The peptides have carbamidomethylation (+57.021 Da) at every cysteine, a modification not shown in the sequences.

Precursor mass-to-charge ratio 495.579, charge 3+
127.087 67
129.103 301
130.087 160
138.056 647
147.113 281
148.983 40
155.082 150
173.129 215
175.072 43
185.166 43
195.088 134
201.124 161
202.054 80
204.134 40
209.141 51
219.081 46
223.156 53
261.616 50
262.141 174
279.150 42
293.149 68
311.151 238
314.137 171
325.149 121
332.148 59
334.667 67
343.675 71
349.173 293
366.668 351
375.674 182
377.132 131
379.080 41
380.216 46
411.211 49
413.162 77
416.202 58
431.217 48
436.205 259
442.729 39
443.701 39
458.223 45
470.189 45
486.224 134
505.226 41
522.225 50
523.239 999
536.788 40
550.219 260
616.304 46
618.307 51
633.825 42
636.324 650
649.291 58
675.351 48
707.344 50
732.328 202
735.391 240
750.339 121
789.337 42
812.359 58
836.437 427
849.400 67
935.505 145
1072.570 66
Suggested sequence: AM[+15.9949]GHHVTVISSSDK
Reliability: 99%
Other possibilities: none in contention
Formula: C61H101N19O22S
Theoretical neutral mass: 1483.7089 Da
Intensity explained: 76%
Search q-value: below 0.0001
Order taken from the database: G3-H4
Identified fragments: 147.113 y1, 262.141 y2, 349.173 y3, 436.205 y4, 523.239 y5, 636.324 y6, 735.391 y7, 836.437 y8, 935.505 y9, 1072.570 y10, 536.788 y10++, 633.825 y12++, 707.344 y13++, 219.081 b2, 413.162 b4, 550.219 b5, 649.291 b6, 325.149 b6++, 750.339 b7, 375.674 b7++, 849.400 b8, 129.103 y1-H2O, 130.087 y1-NH3, 332.148 y3-NH3, 505.226 y5-H2O, 618.307 y6-H2O, 675.351 y13-CH4SO++, 155.082 b2-CH4SO, 486.224 b5-CH4SO, 732.328 b7-H2O, 366.668 b7-H2O++, 416.202 b8-H2O++, 522.225 a5, 173.129 VT-CO internal, 175.072 SS internal, 195.088 GH internal, 201.124 VT internal, 377.132 SSSD internal, 431.217 GHHV internal

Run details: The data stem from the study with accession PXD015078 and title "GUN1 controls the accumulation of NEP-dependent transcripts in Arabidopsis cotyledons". Taxonomy: Arabidopsis thaliana. Experimental condition: strain: Col-0; genotype: wild type; material: seedlings (cotyledons); treatment: lincomycin; time: 6 days after sowing; extract: soluble protein fraction. Proteins were digested with trypsin. Acquisition was done on Q Exactive.